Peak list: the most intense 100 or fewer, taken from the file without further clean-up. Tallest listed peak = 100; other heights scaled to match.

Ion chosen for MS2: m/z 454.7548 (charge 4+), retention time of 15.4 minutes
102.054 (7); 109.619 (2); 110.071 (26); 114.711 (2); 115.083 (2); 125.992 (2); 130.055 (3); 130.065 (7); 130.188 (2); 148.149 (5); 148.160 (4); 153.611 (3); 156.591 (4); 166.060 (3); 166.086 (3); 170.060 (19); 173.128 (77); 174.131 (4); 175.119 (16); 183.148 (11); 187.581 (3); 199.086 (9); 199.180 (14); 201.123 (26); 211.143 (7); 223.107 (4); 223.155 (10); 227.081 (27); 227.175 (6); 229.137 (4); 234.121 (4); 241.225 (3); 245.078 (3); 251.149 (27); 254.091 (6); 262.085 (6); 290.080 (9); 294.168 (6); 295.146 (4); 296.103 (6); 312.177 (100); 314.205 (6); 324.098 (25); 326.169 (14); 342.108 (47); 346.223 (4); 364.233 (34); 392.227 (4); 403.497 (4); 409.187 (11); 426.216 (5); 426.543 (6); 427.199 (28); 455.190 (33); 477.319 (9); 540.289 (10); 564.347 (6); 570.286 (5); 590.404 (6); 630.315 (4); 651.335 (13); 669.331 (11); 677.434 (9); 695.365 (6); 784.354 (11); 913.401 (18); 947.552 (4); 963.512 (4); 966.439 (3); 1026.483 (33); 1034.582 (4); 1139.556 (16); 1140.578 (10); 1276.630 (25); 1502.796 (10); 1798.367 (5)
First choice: ISLLLHLLEDELDHR
Probability: 99%
Modified residues: none
Chemical formula: C81H134N22O25
Bonds covered: 13 of 14
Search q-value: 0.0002
Neutral mass: 1814.990 Da
Ions assigned:
* 102.05 = imm. E
* 110.07 = imm. H
* 156.59 = y2^2
* 173.13 = a2
* 174.13 = a2 M+1
* 175.12 = y1
* 199.18 = internal-LL-28
* 201.12 = b2
* 223.16 = internal-LH-28
* 227.18 = internal-LL
* 245.08 = internal-ED
* 251.15 = internal-LH
* 294.17 = y2-18
* 295.15 = y2-17
* 312.18 = y2
* 314.21 = b3
* 326.17 = y5-18^2
* 364.23 = internal-LLH
* 426.22 = y10^3
* 427.20 = y3
* 477.32 = internal-LLLH
* 540.29 = y4
* 570.29 = y9^2
* 669.33 = y5
* 677.43 = b6
* 695.37 = y11^2
* 784.35 = y6
* 913.40 = y7
* 1026.48 = y8
* 1139.56 = y9
* 1276.63 = y10
* 1502.80 = y12

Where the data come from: The data also served to build spectral libraries for DIA and PRM assays of SARS-CoV-2 proteins. Digestion: trypsin. Which instrument? Orbitrap Fusion Lumos.